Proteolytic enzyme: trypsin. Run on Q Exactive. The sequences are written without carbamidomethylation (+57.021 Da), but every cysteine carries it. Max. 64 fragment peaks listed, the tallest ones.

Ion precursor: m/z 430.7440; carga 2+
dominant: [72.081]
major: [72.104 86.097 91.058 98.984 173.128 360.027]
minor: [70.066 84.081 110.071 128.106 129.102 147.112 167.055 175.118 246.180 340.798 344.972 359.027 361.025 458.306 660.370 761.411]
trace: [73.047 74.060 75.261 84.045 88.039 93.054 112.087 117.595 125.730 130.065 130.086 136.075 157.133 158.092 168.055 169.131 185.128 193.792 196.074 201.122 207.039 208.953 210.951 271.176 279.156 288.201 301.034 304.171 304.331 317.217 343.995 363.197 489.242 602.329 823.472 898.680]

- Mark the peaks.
  immonium V at 72.08, immonium T at 74.06, immonium L/I at 86.10, immonium D at 88.04, immonium R-NH3 at 112.09, y(1)-NH3 at 158.09, a(2) at 173.13, y(1) at 175.12, b(2) at 201.12, y(2)-NH3 at 271.18, y(2) at 288.20, y(4) at 458.31, y(6) at 660.37, y(7) at 761.41

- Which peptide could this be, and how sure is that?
  VTSDGLLR, 99%